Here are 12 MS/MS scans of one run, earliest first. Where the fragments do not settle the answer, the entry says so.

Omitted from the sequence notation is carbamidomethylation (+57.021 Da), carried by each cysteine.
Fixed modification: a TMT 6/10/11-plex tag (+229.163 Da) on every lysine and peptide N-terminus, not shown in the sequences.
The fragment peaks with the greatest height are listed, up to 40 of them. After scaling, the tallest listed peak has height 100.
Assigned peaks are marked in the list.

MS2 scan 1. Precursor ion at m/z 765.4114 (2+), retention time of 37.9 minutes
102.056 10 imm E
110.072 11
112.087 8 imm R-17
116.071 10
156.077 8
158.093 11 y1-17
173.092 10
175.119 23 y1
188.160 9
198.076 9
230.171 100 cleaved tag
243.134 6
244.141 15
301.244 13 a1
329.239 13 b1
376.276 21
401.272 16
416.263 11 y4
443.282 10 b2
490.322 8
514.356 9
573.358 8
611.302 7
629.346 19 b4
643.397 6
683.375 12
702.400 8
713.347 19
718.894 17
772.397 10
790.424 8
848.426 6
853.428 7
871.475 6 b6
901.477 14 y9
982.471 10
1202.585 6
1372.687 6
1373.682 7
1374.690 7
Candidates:
1. VNADE[+14.0157]VGGEALGR, fairly confident, 90%
Monoisotopic mass: 1528.8048 Da | Cleavages seen: 6 of 12 | Order taken from the database: A3-D4, E5-V6, G7-E9, A10-G12

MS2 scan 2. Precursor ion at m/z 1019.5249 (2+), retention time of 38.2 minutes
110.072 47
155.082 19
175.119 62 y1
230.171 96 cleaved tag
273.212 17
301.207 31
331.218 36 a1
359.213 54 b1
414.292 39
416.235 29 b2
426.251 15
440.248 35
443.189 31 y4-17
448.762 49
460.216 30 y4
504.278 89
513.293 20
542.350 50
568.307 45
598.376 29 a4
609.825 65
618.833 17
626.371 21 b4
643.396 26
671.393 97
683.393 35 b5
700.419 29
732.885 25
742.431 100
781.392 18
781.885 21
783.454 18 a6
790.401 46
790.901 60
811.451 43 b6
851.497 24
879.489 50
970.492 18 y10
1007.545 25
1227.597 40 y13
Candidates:
1. EGPLGQP[+15.9949]GSP[+15.9949]GLGGLP[+15.9949]GDR, leaning, 70%

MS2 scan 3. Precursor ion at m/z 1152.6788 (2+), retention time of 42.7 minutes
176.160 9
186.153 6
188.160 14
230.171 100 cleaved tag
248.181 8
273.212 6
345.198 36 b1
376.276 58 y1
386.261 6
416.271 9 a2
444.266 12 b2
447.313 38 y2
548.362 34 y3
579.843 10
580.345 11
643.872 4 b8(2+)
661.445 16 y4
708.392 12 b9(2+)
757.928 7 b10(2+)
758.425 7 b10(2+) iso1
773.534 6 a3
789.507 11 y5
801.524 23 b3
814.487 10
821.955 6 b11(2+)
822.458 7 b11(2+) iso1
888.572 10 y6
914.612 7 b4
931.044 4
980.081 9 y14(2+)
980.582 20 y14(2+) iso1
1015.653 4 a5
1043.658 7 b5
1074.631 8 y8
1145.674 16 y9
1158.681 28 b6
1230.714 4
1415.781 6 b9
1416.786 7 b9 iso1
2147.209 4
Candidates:
1. DVKLEDAGEVQLTAK as its M+1 isotope, confident, 99%
Monoisotopic mass: 2302.3353 Da | Cleavages seen: 14 of 14 | Order taken from the database: none

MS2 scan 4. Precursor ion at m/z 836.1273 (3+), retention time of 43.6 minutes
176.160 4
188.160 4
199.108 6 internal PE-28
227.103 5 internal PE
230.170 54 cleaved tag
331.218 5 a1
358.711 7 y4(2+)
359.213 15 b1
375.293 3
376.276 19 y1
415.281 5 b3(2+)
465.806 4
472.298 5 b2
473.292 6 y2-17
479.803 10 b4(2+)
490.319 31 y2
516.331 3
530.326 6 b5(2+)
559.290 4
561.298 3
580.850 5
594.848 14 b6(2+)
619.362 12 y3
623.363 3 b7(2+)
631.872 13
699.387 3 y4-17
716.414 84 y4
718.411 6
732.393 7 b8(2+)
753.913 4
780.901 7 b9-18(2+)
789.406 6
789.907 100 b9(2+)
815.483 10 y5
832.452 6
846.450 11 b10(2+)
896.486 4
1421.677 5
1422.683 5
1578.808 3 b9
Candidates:
1. ELKETEGW[+31.9898]DIVPENK, fairly confident, 90%
Monoisotopic mass: 2505.3571 Da | Cleavages seen: 14 of 14 | Order taken from the database: none

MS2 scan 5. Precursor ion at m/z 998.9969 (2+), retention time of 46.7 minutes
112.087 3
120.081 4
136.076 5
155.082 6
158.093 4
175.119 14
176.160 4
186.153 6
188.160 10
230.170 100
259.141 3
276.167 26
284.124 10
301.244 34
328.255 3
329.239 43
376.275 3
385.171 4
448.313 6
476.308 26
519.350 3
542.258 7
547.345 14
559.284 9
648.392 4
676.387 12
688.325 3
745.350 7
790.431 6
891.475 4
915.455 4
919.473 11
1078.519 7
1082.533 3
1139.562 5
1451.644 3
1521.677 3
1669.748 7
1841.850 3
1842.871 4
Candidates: no confident match

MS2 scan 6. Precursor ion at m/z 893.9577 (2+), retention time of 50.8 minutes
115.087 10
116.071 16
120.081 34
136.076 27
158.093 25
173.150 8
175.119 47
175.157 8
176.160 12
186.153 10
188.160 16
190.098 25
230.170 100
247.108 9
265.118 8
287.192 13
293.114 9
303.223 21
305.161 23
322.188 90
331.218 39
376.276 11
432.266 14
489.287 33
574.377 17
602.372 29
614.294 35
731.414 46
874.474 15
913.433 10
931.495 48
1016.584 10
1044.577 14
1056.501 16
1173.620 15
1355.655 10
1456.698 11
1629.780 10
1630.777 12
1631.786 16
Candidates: no reliable match

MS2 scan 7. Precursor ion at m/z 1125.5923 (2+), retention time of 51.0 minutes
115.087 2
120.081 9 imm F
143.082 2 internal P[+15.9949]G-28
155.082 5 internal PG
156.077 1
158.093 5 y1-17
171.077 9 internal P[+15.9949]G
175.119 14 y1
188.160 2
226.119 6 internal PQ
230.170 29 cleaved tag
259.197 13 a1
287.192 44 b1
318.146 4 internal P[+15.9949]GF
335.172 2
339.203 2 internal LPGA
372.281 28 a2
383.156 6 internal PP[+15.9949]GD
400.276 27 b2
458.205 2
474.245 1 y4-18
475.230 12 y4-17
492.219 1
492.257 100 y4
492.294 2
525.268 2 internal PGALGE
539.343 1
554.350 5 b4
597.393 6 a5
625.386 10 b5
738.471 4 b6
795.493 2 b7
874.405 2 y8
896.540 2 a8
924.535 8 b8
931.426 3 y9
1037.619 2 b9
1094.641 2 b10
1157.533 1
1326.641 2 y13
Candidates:
1. GLPGALGEIGPQGPP[+15.9949]GDP[+15.9949]GFR, leaning, 70%

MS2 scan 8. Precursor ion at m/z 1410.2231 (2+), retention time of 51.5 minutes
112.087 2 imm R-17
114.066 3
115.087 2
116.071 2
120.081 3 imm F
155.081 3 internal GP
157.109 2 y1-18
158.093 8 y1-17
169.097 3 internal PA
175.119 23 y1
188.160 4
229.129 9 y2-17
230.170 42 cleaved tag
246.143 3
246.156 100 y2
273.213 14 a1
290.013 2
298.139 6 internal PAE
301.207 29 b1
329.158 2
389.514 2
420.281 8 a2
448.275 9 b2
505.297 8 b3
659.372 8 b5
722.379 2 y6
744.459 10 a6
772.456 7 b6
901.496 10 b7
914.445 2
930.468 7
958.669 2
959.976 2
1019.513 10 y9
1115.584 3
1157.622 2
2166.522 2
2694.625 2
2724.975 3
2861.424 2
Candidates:
1. AFGPGLEPTGCIVDRPAEFTIDAR as its M+1 isotope, fairly confident, 90%
Monoisotopic mass: 2817.4323 Da | Cleavages seen: 10 of 23 | Order taken from the database: P4-G5, P8-R15, P16-E18, F19-D22

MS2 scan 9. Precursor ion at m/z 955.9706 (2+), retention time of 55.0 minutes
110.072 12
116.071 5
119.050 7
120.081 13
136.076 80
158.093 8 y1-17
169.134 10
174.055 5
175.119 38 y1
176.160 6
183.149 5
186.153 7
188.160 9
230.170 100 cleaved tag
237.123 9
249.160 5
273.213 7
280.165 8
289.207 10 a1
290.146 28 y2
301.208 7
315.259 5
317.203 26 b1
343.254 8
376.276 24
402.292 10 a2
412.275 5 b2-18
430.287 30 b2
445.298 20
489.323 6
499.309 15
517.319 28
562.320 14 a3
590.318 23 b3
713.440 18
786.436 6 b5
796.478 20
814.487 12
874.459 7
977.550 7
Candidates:
1. SLCPVSW[+3.9949]VSAWDDR, doubtful, 20%
2. SLCPVSWVSAW[+3.9949]DDR, doubtful, 20%

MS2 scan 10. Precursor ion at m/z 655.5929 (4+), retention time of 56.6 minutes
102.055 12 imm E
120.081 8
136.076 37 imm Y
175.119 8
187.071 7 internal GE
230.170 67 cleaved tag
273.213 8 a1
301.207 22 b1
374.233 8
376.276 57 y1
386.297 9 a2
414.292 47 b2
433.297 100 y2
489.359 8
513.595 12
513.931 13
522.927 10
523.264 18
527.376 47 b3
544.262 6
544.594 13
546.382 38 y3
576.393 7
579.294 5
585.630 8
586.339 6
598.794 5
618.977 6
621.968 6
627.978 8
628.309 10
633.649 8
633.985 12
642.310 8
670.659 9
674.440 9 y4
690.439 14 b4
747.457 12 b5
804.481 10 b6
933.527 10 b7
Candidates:
1. ALIYGGEM[+15.9949]AAAVAEVSEQLGK + a calcium ion in place of two protons (+37.947 Da) (site open), fairly confident, 90%

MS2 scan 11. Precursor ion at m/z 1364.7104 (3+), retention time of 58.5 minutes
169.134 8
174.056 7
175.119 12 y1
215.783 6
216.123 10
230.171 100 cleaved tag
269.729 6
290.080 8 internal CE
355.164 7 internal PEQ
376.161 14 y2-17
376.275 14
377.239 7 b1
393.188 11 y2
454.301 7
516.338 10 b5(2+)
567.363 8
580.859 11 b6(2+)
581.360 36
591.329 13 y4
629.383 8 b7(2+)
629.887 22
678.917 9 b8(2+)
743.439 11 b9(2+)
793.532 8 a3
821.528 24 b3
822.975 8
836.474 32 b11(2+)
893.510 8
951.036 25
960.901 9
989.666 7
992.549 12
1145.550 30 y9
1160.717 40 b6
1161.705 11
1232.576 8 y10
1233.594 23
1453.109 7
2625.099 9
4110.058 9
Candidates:
1. FSKPLEPVEGELGGTVM[+15.9949]LVCELSPEQAEVVW[+31.9898]R, tentative, 40%

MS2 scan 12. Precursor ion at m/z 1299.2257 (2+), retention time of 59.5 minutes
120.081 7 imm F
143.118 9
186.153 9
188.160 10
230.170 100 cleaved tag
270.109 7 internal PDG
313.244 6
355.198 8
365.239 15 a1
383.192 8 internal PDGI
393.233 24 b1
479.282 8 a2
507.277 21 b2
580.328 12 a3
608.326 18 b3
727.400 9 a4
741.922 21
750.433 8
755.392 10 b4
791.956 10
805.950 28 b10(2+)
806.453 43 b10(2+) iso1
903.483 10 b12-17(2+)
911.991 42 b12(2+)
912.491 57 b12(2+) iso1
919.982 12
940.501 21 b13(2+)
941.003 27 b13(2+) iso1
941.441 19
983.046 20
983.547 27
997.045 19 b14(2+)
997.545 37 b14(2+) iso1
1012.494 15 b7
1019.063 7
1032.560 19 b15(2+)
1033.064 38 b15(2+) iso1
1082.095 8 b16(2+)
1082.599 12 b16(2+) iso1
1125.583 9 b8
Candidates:
1. YNTFGEALKQPDGIAVVGIF, confident, 99%
Monoisotopic mass: 2596.4307 Da | Cleavages seen: 12 of 19 | Order taken from the database: G5-A7, K9-Q10, P11-D12, V17-F20

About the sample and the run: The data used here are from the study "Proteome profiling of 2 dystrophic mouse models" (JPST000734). Organism of origin: Mus musculus. Recorded for this sample: strain: C57BL/6 background; material: tibialis anterior muscle; health: mixed: healthy and Duchenne muscular dystrophy models; time: 80 weeks of age; multiplexed genotypes: wild type, mdx, mdx52 (3 mice each); fraction: IEF fraction 34. Proteolysis was carried out with trypsin. Spectra from Q Exactive, fragmentation method HCD.